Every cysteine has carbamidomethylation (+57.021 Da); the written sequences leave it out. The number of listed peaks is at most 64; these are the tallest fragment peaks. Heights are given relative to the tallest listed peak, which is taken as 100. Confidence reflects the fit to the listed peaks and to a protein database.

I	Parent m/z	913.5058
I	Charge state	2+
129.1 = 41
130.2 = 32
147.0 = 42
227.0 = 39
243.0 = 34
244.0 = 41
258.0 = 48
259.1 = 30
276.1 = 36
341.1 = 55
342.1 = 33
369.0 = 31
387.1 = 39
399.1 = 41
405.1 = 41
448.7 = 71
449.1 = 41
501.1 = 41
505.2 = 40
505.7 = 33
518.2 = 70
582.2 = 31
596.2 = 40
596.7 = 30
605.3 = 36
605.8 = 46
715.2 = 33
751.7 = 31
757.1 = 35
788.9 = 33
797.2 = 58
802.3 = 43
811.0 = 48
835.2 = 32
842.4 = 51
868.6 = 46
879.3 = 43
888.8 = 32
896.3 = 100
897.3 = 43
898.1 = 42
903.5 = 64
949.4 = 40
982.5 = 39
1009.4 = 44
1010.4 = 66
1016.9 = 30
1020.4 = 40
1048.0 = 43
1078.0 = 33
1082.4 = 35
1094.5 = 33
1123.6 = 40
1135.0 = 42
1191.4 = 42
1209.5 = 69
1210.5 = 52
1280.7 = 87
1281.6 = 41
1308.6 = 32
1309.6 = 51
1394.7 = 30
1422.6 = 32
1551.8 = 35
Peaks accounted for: 147.0 y1 | 276.1 y2 | 405.1 y3 | 518.2 y4 | 244.0 b2 | 341.1 b3 | 797.2 b7 | 896.3 b8 | 1009.4 b9 | 1209.5 b11 | 1308.6 b12 | 227.0 b2-NH3 | 596.7 b11-NH3++ or b11-H2O++ | 897.3 b8 isotope | 1210.5 b11 isotope
Peptide: SRPEVNNVLLSVLEEK
Match probability: 99%
PTMs: none
Molecular formula: C79H136N22O27
Theoretical neutral mass: 1824.9945 Da
Precursor error: +1.4 ppm
Intensity explained: 27%
Residues whose order the peaks leave open: S1-R2, E4-N7, L10-S11

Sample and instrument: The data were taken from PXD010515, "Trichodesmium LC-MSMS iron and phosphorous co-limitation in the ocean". The analysed material came from Trichodesmium erythraeum IMS101. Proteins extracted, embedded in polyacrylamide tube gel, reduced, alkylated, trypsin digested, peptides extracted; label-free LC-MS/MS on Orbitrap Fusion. Sample details: strain: IMS101. Protein digestion was performed with trypsin. Mass spectrometer used: Orbitrap Fusion. The fragment scans are low resolution (about ±0.5 m/z).